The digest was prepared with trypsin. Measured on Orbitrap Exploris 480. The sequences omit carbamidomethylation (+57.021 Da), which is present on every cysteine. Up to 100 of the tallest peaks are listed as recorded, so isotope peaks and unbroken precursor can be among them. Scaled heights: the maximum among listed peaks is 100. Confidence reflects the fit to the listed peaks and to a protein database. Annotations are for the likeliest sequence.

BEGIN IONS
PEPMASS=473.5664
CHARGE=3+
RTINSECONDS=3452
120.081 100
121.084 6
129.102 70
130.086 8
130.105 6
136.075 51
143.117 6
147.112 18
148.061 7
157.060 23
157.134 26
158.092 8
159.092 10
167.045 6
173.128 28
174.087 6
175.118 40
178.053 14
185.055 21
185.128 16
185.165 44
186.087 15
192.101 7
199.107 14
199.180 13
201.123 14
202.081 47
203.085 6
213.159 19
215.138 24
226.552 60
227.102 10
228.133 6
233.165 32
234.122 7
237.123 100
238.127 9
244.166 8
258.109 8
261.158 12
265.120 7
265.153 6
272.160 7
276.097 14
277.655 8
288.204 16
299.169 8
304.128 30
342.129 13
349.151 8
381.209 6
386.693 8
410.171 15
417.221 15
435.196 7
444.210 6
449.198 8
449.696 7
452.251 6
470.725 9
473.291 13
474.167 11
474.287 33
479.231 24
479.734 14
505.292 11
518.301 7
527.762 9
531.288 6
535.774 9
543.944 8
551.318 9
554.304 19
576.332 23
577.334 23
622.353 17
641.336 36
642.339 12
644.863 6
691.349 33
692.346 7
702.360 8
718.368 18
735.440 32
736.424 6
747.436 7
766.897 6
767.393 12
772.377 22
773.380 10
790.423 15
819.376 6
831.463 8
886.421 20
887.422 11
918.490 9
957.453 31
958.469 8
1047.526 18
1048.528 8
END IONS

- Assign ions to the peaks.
  175.118 (y1); 288.204 (y2); 554.304 (y4); 277.655 (y4²⁺); 641.336 (y5); 772.377 (y6); 386.693 (y6²⁺); 886.421 (y7); 957.453 (y8); 479.231 (y8²⁺); 535.774 (y9²⁺); 202.081 (b2); 349.151 (b3); 158.092 (y1-NH3); 435.196 (y7-NH3²⁺); 470.725 (y8-NH3²⁺); 185.055 (b2-NH3); 174.087 (a2); 299.169 (int LAN); 120.081 (imm F); 121.084 (imm F iso1); 203.085 (b2 iso1); 479.734 (y8²⁺ iso1); 642.339 (y5 iso1); 773.380 (y6 iso1); 887.422 (y7 iso1)

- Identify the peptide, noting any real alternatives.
  SNFLANMSHEIR - 99%